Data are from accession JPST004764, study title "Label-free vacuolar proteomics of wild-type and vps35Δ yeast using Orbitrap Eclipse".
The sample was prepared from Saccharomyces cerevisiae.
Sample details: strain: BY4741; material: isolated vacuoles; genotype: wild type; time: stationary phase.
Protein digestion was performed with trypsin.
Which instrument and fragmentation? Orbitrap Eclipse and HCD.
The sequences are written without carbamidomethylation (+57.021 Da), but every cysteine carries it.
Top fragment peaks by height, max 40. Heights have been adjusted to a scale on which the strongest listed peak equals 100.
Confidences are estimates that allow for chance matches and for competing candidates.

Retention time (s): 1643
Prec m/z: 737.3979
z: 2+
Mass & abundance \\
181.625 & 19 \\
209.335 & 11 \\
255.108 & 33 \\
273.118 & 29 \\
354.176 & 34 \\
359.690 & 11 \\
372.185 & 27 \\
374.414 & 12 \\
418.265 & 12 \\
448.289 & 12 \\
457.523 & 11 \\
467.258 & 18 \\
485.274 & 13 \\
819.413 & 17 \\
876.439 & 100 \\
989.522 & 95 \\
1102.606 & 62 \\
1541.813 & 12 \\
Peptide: GNTVIIGGGDTATVAK
Conf.: 90%
PTMs: none; Formula: C62H108N18O23; Monoisotopic mass: 1472.7835 Da; Precursor mass error: -1.5 ppm; Bonds covered: 6 of 15; From protein: Phosphoglycerate kinase (PGK1, P00560); Precursor neutral mass: 1472.781 Da; Order taken from the database: G1-T3, G8-A12, T13-K16
Peak labels:
| m/z | ion |
|---|---|
| 418.265 | y4 |
| 819.413 | y9 |
| 876.439 | y10 |
| 989.522 | y11 |
| 1102.606 | y12 |
| 273.118 | b3 |
| 372.185 | b4 |
| 485.274 | b5 |
| 255.108 | b3-H2O |
| 354.176 | b4-H2O |
| 467.258 | b5-H2O |